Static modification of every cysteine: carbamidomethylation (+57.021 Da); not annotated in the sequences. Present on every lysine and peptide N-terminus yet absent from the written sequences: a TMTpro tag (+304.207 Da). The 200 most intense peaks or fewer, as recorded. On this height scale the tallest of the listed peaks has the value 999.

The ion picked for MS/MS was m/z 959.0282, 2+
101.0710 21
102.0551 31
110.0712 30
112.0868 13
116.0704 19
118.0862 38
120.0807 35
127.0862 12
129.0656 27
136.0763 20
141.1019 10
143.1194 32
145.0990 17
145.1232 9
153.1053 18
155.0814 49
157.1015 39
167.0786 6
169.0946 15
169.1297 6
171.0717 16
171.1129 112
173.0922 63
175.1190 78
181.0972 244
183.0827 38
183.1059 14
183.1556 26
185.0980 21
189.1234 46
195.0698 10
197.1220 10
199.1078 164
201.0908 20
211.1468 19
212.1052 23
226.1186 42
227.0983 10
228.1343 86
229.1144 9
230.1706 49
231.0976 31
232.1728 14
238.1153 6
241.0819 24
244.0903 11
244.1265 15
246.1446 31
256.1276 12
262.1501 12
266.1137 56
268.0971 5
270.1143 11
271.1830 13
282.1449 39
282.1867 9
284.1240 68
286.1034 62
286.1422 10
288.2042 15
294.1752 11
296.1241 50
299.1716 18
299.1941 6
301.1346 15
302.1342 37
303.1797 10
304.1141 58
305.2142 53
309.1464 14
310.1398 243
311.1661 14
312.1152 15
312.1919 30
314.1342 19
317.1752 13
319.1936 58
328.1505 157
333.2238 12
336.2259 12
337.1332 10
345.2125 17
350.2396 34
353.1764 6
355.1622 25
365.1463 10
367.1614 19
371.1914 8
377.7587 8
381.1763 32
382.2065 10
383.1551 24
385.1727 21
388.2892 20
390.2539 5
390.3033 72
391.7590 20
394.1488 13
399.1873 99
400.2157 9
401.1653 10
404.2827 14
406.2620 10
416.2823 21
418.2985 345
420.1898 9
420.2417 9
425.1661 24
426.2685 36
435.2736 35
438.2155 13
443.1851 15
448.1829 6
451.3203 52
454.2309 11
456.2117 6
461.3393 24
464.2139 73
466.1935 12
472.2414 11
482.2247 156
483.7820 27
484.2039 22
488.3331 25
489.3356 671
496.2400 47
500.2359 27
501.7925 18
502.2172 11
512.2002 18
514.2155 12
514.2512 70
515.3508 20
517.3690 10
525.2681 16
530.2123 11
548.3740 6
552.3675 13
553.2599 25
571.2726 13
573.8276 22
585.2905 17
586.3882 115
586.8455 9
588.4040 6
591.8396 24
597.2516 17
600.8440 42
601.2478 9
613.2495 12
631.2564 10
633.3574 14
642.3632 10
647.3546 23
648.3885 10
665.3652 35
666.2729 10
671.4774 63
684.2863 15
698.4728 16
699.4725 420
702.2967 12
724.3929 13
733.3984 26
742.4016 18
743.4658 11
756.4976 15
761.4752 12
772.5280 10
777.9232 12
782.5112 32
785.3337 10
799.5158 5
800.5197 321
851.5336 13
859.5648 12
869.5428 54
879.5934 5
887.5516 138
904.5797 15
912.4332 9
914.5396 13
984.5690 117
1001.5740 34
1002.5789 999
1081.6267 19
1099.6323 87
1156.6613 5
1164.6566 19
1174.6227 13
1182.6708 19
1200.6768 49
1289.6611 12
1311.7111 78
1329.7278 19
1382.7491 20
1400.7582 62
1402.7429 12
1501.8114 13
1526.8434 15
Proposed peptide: LAPITSDPTEATAVGAV (firm)
Elemental formula: C78[13C]7H142N18[15N]2O29; Precursor mass error: -0.5 ppm; Intensity explained: 68%; Bonds covered: 16 of 16; From protein: Pyruvate kinase PKM (PKM, P14618); Taxon: Homo sapiens; Precursor neutral mass: 1916.042 Da; Cleavage: one end was not made by the enzyme; Stretches of unproven order: none
Interpreted peaks:
101.07 int. GA-CO
102.06 imm E
118.09 y1+
129.07 int. GA
145.10 int. AT-CO
155.08 int. AT-H2O
171.11 y2-H2O+
173.09 int. AT
181.10 int. PT-H2O
189.12 y2+
199.11 int. PT
228.13 y3-H2O+
231.10 int. TE
246.14 y3+
284.12 int. TEA-H2O
286.10 int. TSD-H2O
296.12 int. DPT-H2O
299.17 int. AVGA
302.13 int. TEA
304.11 int. TSD
305.21 cleaved tag
310.14 int. PTE-H2O
312.19 int. PIT
314.13 int. DPT
328.15 int. PTE
345.21 y4+
390.30 a1+
399.19 int. PTEA
401.17 int. TSDP
418.30 b1+
461.34 a2+
489.34 b2+
500.24 int. PTEAT
514.25 int. PITSD
571.27 int. PTEATA
586.39 b3+
671.48 a4+
699.47 b4+
772.53 a5+
782.51 b5-H2O+
800.52 b5+
869.54 b6-H2O+
887.55 b6+
984.57 b7-H2O+
1002.58 b7+
1081.63 b8-H2O+
1099.63 b8+
1182.67 b9-H2O+
1200.68 b9+
1311.71 b10-H2O+
1329.73 b10+
1382.75 b11-H2O+
1400.76 b11+
1501.81 b12+

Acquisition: The material is from Homo sapiens. Secretome or cell samples prepared by SP3 with trypsin/LysC digestion, TMT or TMTpro labelling, and high-pH reversed-phase fractionation. Nano-LC C18 (50 cm) separation, data-dependent HCD on Q Exactive or Orbitrap Fusion Lumos. Conditions of this sample: strain: HepaRG. The protease used was trypsin.